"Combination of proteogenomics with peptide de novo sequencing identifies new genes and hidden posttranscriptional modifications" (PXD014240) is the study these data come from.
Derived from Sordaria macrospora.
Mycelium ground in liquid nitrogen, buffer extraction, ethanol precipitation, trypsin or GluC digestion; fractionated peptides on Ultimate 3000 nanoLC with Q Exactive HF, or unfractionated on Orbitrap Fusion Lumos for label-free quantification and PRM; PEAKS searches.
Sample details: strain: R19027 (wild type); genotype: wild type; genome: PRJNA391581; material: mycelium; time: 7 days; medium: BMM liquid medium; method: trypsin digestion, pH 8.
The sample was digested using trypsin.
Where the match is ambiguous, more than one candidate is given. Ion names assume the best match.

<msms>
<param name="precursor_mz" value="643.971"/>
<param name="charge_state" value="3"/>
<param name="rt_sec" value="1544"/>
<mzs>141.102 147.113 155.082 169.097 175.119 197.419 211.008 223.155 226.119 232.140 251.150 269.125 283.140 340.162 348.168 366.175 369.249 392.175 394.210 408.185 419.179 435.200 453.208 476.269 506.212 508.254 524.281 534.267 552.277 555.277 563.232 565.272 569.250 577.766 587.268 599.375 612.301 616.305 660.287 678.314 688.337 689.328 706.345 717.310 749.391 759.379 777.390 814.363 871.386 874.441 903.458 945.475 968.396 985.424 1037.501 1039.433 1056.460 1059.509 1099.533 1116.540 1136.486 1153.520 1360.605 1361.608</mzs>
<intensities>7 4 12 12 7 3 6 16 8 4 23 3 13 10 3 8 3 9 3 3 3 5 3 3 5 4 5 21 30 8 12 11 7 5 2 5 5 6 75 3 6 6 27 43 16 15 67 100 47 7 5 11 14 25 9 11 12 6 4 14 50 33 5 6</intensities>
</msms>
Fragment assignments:
- 175.119: y(1)
- 232.140: y(2)
- 392.175: y(3)
- 506.212: y(4)
- 563.232: y(5)
- 660.287: y(6)
- 717.310: y(7)
- 814.363: y(8)
- 871.386: y(9)
- 985.424: y(10)
- 1056.460: y(11)
- 1153.520: y(12)
- 251.150: b(2)
- 366.175: b(3)
- 453.208: b(4)
- 552.277: b(5)
- 706.345: b(7)
- 777.390: b(8)
- 874.441: b(9)
- 945.475: b(10)
- 1059.509: b(11)
- 1116.540: b(12)
- 968.396: y(10)-NH3
- 1039.433: y(11)-NH3
- 1136.486: y(12)-NH3
- 1361.608: y(15)-NH3
- 348.168: b(3)-H2O
- 435.200: b(4)-H2O
- 534.267: b(5)-H2O
- 688.337: b(7)-H2O
- 689.328: b(7)-NH3
- 759.379: b(8)-H2O
- 223.155: a(2)
- 524.281: a(5)
- 749.391: a(8)
- 141.102: int. AP-CO
- 155.082: int. PG
- 169.097: int. AP
- 226.119: int. PGA
- 269.125: int. NGP
- 283.140: int. PAN
- 340.162: int. PANG
- 394.210: int. PGAPA
- 508.254: int. PGAPAN
Leading candidate: HLN[+0.9840]SVPGAPANGPGPGNC[+57.0215]GR
P(correct): 0.99
Close rivals: none
Chemical formula: C79H124N28O27S
Theoretical neutral mass: 1928.8911 Da
Share of listed intensity explained: 89%
Cleavages seen: 17 of 19
Measured neutral mass: 1928.891 Da